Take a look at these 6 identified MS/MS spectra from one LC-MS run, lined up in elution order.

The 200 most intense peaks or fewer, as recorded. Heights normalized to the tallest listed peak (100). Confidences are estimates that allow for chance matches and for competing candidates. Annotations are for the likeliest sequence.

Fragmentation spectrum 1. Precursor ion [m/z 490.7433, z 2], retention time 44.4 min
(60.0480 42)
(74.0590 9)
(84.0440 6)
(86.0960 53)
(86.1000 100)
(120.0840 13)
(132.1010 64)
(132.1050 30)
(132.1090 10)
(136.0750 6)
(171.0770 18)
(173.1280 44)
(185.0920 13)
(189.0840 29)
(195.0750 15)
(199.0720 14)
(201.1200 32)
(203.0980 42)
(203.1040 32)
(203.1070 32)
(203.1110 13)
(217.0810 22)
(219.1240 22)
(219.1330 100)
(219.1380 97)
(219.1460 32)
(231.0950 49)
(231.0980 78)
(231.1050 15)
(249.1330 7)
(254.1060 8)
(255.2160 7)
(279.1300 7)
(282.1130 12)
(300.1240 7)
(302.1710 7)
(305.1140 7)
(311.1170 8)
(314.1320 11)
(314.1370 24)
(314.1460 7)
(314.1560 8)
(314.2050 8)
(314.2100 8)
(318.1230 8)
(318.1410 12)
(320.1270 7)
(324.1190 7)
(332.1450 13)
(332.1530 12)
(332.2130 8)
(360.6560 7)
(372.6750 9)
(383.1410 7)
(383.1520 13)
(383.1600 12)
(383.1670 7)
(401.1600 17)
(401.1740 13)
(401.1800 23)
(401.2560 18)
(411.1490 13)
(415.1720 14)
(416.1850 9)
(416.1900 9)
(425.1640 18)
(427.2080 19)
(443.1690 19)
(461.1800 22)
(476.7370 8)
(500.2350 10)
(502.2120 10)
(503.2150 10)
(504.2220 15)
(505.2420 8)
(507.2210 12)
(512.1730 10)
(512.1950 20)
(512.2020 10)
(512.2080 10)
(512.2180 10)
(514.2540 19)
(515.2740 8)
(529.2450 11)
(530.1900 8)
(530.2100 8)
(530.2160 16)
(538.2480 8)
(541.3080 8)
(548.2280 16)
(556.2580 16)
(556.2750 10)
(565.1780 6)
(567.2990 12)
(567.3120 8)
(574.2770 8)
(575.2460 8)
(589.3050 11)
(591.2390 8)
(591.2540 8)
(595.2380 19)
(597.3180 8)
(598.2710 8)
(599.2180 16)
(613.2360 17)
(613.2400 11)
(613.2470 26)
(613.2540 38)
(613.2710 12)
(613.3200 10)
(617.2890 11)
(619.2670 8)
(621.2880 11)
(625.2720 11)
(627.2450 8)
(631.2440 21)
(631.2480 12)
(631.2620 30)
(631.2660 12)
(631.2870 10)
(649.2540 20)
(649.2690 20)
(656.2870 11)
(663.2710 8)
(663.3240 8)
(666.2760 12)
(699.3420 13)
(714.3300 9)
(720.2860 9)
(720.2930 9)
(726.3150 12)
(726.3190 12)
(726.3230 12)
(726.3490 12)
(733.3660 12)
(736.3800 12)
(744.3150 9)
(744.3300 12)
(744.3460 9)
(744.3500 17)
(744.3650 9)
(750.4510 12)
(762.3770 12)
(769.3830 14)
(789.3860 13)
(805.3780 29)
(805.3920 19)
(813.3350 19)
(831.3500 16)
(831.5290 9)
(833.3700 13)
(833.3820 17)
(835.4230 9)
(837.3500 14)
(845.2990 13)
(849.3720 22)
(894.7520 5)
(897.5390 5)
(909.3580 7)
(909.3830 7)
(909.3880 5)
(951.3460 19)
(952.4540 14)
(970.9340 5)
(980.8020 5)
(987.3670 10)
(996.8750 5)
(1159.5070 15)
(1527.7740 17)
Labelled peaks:
y1 +L 132.1010
y2 +S 219.1330
y3 +L 332.2130
b2 +TE 231.0980
b3 +T 332.1450
b4 +E 461.1800
b5 +S 548.2280
b6 +T 649.2690
b7 +L 762.3770
b8 +S 849.3720
y2-H2O 201.1200
y3-H2O 314.2050
b3-H2O 314.1370
b4-H2O 443.1690
b5-H2O 530.2160
b6-H2O 631.2620
b7-H2O 744.3500
b8-H2O 831.3500
a1 74.0590
a2 203.1040
internal STL 302.1710
Imm-E-H2O 84.0440
Imm-L/I 86.0960
Assignment: TETESTLSL, probability 99%
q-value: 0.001; Protein match: 3-hydroxy-3-methylglutaryl-coenzyme A reductase (HMGCR, P04035); Measured neutral mass: 979.472 Da; Order taken from the database: T1-E2

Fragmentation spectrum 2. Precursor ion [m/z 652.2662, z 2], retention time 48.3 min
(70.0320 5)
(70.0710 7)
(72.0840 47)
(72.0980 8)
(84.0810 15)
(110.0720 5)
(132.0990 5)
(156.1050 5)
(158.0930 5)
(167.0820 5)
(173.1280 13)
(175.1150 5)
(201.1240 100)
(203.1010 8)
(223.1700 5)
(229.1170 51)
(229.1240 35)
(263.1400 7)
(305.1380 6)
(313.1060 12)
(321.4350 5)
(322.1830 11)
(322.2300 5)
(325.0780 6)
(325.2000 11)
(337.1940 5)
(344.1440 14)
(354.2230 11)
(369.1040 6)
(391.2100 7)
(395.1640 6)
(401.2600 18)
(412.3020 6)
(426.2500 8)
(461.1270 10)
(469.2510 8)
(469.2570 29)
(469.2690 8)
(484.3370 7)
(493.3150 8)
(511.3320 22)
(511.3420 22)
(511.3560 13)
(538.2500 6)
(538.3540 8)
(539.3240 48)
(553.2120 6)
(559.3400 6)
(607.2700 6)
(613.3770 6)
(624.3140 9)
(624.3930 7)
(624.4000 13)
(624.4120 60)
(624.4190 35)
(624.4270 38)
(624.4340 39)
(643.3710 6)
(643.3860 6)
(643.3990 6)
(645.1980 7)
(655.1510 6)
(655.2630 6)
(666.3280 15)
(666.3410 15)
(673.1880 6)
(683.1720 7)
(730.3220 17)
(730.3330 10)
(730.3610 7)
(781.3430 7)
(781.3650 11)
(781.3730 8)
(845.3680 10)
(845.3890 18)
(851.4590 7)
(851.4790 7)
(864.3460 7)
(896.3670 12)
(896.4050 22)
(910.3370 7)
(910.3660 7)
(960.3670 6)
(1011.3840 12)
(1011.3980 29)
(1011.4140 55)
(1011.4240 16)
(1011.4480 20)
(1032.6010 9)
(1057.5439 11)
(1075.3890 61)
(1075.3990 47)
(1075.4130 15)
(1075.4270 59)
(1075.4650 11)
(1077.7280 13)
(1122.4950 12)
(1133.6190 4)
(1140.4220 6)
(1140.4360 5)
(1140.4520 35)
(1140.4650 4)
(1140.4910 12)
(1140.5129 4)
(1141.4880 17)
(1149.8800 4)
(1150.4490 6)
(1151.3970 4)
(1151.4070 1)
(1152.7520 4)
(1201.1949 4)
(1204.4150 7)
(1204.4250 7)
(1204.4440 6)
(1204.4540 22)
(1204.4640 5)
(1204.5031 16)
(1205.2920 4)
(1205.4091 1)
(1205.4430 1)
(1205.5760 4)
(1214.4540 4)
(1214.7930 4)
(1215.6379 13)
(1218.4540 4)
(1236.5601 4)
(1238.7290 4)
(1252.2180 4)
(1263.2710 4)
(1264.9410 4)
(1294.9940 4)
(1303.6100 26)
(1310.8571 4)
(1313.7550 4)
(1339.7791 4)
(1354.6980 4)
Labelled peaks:
y2 +RF 322.1830
y3 +F 469.2570
y5 +NM[+15.9949] 730.3330
y6 +D 845.3680
y8 +DD 1075.4130
y9 +E 1204.4540
b2 +VE 229.1170
b3 +D 344.1440
y5-CH4SO 666.3280
y6-CH4SO 781.3650
y8-CH4SO 1011.4140
y9-CH4SO 1140.4520
a2 201.1240
Assignment: VEDDDNM[+15.9949]FRF, probability 99%
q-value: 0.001; Measured neutral mass: 1302.518 Da; Order taken from the database: N6-M7, R9-F10

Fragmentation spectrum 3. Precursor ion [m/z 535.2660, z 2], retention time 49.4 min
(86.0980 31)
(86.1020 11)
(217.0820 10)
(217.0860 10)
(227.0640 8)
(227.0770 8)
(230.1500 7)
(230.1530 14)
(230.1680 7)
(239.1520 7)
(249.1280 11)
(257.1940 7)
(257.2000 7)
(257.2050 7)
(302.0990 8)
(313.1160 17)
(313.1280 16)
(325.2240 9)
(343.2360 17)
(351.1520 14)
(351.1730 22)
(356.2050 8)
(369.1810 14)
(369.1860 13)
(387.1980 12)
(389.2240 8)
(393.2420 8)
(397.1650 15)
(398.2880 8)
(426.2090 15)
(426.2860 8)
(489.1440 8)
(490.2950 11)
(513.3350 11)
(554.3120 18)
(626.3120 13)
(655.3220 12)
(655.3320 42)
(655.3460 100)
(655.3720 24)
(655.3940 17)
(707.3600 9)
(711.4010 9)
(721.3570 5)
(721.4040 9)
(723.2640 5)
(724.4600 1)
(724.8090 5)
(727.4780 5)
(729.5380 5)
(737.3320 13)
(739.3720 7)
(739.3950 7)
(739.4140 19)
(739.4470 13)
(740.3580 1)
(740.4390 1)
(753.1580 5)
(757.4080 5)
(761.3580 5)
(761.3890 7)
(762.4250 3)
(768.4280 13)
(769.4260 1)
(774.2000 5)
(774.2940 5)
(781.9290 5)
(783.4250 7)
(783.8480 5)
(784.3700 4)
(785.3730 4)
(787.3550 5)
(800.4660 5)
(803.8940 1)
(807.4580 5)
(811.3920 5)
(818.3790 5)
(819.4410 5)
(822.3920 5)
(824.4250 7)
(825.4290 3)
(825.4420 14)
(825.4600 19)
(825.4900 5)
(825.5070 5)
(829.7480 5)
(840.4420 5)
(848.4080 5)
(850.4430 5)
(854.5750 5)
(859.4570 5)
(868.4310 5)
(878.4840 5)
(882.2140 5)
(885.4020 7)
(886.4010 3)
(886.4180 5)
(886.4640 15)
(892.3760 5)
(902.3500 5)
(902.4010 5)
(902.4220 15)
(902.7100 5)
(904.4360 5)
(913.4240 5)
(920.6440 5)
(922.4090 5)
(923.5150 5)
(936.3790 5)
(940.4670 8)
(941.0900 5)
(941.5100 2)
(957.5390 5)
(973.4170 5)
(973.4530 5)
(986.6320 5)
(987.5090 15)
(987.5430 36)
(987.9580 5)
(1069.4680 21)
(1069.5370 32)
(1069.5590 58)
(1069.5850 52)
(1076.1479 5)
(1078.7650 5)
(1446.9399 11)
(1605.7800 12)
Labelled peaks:
y2 +M[+15.9949]F 313.1160
y3 +I 426.2090
y4 +K 554.3120
y5 +T 655.3460
y6 +I 768.4280
y7 +G 825.4600
y8 +D 940.4670
b3 +EDG 302.0990
b7 757.4080
b8 +M[+15.9949] 904.4360
y4-CH4SO 490.2950
y7-H2O 807.4580
b2-H2O 227.0640
b4-H2O 397.1650
b6-H2O 626.3120
b7-H2O 739.3950
b7-NH3 740.3580
b8-CH4SO 840.4420
b8-H2O 886.4180
a2 217.0820
internal ITK-H2O 325.2240
internal ITK 343.2360
internal KIM[+15.9949] 389.2240
Imm-L/I 86.0980
y6 isotope 769.4260
Assignment: EDGITKIM[+15.9949]F, probability 99%
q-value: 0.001; Protein match: Enoyl-CoA delta isomerase 2 (ECI2, O75521); Measured neutral mass: 1068.517 Da; Order taken from the database: none

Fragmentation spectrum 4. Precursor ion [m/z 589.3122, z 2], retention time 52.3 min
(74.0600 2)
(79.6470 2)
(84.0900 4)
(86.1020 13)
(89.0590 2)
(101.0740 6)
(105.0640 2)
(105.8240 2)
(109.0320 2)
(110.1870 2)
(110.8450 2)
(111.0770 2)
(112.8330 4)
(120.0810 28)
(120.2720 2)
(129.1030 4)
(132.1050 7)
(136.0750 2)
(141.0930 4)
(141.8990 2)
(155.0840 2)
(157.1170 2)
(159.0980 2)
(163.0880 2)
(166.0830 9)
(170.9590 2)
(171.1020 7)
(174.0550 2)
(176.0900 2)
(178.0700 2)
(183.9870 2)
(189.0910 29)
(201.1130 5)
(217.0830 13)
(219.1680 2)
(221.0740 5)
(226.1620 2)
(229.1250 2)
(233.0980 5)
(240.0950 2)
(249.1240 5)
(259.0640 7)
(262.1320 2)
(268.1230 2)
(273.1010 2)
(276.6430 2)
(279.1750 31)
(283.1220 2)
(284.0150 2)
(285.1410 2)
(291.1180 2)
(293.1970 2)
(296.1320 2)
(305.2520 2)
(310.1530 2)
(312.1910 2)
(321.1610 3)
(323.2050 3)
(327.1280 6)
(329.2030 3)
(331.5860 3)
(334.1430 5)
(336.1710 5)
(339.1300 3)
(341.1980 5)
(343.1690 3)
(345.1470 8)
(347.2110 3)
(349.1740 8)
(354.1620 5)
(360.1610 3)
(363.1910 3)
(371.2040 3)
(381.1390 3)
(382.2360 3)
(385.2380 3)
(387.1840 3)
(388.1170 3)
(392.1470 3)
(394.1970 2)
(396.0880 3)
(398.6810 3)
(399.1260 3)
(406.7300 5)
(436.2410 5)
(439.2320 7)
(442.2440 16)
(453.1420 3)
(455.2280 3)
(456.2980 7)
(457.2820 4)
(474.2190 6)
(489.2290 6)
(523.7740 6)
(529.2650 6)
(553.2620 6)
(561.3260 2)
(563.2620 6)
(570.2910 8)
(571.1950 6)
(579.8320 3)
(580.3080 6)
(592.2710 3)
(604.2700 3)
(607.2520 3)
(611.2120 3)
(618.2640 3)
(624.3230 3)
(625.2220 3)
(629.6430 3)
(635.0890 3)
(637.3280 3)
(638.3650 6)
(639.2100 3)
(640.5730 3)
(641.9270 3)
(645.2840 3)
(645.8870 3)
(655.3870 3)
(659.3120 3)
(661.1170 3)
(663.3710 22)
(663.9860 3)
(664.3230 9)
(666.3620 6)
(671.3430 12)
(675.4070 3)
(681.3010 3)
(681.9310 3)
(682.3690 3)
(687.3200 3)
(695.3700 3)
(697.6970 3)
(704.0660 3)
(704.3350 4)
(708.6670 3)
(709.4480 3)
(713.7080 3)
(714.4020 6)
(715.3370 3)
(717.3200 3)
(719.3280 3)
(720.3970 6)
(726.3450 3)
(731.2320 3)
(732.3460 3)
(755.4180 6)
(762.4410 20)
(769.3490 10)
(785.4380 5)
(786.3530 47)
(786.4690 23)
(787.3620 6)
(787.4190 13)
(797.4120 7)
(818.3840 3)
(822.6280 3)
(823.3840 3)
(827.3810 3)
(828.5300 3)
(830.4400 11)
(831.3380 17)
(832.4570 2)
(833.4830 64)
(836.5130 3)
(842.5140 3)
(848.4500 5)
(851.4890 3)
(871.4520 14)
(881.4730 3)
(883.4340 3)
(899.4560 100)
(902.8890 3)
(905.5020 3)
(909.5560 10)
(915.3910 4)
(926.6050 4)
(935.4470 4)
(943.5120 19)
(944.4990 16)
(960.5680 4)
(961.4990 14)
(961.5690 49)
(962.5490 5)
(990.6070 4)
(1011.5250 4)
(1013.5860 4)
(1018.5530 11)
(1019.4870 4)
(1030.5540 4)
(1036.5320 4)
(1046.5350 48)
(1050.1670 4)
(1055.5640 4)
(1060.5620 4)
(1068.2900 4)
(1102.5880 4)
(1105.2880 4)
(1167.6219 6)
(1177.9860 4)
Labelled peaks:
y1 +I 132.1050
y2 +F 279.1750
y5 +RDI 663.3710
y6 +V 762.4410
y7 +A 833.4830
y8 +Q 961.5690
b2 +SE 217.0830
b3 +Q 345.1470
b6 +AVR 671.3430
b6++ 336.1710
b7 +D 786.3530
b8 +I 899.4560
b9 +F 1046.5350
b9++ 523.7740
y8-H2O 943.5120
y8-NH3 944.4990
b3-H2O 327.1280
b7-NH3 769.3490
b8-H2O 881.4730
a2 189.0910
a8 871.4520
parent-H2O++ 580.3080
internal VRD 371.2040
internal AVRD 442.2440
Imm-Q 101.0740
Imm-F 120.0810
b7 isotope 787.3620
Assignment: SEQAVRDIFI, probability 99%
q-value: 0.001; Protein match: Peroxisomal ATPase PEX1 (PEX1, O43933); Measured neutral mass: 1176.610 Da; Order taken from the database: S1-E2

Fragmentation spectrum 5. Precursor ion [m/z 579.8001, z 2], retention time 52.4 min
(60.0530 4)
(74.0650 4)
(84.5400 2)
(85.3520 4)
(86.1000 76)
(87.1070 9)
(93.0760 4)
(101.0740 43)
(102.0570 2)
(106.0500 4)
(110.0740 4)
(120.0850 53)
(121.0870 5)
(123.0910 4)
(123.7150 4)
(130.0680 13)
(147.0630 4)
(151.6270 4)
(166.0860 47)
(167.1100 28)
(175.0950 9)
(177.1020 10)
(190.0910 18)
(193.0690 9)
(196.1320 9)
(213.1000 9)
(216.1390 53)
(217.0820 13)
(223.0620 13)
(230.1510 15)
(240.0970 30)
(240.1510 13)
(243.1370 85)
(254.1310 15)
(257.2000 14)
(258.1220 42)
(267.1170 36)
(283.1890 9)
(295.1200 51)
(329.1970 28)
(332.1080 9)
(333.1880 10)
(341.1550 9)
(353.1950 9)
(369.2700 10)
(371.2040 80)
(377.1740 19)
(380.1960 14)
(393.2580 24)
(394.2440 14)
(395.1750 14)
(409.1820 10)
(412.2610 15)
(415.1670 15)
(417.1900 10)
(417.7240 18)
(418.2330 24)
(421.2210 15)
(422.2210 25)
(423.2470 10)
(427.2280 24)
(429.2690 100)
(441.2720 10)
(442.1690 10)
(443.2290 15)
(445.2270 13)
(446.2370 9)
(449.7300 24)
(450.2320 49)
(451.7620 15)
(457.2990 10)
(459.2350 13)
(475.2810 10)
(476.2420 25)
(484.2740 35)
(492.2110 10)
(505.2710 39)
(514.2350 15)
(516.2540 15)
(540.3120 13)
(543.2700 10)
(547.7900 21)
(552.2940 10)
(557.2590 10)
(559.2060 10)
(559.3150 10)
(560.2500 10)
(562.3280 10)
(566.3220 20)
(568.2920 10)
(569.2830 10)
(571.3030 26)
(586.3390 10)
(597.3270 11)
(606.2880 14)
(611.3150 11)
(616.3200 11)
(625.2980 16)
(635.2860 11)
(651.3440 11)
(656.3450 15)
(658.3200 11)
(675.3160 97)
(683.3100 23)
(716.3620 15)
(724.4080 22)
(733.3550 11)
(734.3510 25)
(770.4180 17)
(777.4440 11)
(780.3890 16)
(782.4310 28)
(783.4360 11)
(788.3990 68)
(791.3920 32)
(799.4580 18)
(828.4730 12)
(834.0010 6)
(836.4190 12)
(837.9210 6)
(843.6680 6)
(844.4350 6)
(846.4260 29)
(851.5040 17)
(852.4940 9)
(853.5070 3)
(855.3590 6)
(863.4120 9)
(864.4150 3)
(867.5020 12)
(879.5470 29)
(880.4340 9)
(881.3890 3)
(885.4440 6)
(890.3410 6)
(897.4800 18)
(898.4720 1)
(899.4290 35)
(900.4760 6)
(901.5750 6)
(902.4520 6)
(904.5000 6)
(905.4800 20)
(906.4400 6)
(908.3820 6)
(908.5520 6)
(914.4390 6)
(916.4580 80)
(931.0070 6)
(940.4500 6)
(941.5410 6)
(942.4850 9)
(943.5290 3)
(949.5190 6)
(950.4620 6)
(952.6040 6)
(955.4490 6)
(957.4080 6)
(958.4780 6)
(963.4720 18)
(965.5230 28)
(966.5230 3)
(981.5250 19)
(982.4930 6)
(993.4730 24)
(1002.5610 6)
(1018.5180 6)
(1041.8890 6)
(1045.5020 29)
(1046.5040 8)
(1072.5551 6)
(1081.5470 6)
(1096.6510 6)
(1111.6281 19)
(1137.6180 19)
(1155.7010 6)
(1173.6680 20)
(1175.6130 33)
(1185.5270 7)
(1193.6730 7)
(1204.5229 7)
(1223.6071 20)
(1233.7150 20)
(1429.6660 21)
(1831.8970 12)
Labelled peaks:
y1 +F 166.0860
y5 675.3160
y6 +L 788.3990
y7 +Q 916.4580
y8 +E 1045.5020
b2 +IE 243.1370
b4 +QL 484.2740
b5 +S 571.3030
b7 +KM[+15.9949] 846.4260
y5-CH4SO 611.3150
y6-CH4SO 724.4080
y7-NH3 899.4290
y7-H2O++ 449.7300
b7-CH4SO 782.4310
parent-CH4SO++ 547.7900
Imm-E 102.0570
b7-CH4SO isotope 783.4360
y8 isotope 1046.5040
Assignment: IEQLSKM[+15.9949]FF, probability 99%
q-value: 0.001; Protein match: Large ribosomal subunit protein mL42 (MRPL42, Q9Y6G3); Measured neutral mass: 1157.586 Da; Order taken from the database: K6-M7

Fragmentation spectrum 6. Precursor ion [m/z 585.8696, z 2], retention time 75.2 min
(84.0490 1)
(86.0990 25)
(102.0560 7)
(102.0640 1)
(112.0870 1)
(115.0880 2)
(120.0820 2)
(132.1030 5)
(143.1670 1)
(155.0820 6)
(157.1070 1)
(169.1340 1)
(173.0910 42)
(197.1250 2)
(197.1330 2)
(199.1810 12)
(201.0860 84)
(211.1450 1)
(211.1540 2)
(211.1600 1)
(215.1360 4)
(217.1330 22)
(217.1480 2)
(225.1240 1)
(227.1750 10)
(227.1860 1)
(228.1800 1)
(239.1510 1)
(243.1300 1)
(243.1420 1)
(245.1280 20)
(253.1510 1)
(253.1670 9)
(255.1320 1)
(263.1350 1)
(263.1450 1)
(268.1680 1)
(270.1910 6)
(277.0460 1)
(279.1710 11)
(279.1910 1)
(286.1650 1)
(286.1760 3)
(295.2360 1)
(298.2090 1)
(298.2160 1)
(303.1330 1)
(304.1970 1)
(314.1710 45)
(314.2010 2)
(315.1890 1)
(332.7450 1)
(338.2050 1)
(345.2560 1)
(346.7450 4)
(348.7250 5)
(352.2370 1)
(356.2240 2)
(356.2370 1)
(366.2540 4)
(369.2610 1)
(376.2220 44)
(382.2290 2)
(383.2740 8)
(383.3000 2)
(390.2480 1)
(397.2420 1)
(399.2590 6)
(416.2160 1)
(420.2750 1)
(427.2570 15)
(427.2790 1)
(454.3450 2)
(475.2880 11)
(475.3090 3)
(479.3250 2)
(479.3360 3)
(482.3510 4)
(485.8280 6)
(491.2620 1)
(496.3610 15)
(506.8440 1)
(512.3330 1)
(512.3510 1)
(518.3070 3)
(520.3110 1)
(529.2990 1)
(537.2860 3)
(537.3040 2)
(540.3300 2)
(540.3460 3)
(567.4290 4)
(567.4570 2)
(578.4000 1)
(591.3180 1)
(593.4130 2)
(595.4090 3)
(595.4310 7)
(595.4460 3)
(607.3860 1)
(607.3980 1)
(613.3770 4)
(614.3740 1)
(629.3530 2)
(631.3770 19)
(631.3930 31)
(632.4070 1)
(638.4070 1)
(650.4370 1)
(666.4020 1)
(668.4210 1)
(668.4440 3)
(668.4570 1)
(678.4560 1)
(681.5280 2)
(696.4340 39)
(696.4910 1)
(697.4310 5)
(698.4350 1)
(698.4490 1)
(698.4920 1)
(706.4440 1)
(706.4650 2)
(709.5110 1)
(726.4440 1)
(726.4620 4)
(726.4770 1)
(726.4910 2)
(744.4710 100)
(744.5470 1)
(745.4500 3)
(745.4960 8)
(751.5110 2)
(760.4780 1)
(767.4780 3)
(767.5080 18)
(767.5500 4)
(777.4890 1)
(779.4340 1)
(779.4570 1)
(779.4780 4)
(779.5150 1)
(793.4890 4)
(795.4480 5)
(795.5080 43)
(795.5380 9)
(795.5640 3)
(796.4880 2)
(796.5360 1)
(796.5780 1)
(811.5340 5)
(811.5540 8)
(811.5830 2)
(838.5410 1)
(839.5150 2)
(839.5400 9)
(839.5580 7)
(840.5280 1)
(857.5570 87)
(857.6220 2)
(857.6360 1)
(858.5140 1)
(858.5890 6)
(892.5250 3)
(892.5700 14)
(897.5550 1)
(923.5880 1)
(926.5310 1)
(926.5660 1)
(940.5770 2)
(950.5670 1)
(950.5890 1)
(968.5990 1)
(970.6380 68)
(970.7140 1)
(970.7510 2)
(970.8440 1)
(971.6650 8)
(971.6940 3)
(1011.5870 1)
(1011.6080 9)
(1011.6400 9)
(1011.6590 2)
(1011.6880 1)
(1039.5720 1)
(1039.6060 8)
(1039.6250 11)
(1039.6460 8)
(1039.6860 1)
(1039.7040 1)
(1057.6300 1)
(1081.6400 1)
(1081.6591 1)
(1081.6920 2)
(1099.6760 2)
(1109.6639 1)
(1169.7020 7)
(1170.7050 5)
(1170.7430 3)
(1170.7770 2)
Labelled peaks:
y1 +L 132.1030
y2 +F 279.1710
y3 +P 376.2220
y4 +V 475.2880
y5 +R 631.3930
y6 +L 744.4710
y7 +L 857.5570
y8 +L 970.6380
y8++ 485.8280
y9 +E 1099.6760
b2 +AE 201.0860
b3 +L 314.1710
b4 +L 427.2570
b5 +L 540.3460
b6 +R 696.4340
b6++ 348.7250
b7 +V 795.5080
b8 +P 892.5700
b9 +F 1039.6250
b9++ 520.3110
y9-H2O 1081.6920
b7-H2O 777.4890
a2 173.0910
a3 286.1760
a4 399.2590
a5 512.3510
a6 668.4440
a7 767.5080
a9 1011.6400
internal VP-CO 169.1340
internal VP 197.1250
internal LL-CO 199.1810
internal EL-CO 215.1360
internal PF-CO 217.1330
internal EL-H2O 225.1240
internal LL 227.1750
internal EL 243.1300
internal PF 245.1280
internal LR 270.1910
internal LRV 369.2610
internal LLR 383.2740
internal LLRV 482.3510
internal LLLR 496.3610
Imm-L/I 86.0990
Imm-E 102.0560
Imm-R-NH3 112.0870
Imm-F 120.0820
internal LL isotope 228.1800
y5 isotope 632.4070
b6 isotope 697.4310
b6 2nd isotope 698.4350
Assignment: AELLLRVPFL, probability 99%
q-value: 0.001; Protein match: Cyclin-dependent kinase 7 (CDK7, P50613); Measured neutral mass: 1169.725 Da; Order taken from the database: none

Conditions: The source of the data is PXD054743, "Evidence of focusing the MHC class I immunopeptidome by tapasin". Origin (species): Homo sapiens. The study asks whether the peptide-editing chaperone tapasin focuses the MHC class I peptide repertoire toward high-affinity ligands. MHC class I peptides were eluted from 721.220 cells engineered to express tapasin and one of three closely related allomorphs: HLA-B*44:02 (tapasin dependent), HLA-B*44:05 (tapasin independent) or HLA-B*44:05 W147A (tapasin dependent). The peptides of each line were fractionated into pools and analysed by mass spectrometry. Conditions of this sample: strain: LCL 721.220; material: B-lymphoblast cell line; genotype: HLA-B*44:05 W147A mutant with tapasin; extract: MHC class I immunoaffinity purified peptides, acid eluted; fraction: 4. The peptides were measured without protease digestion. Source instrument: TripleTOF 5600.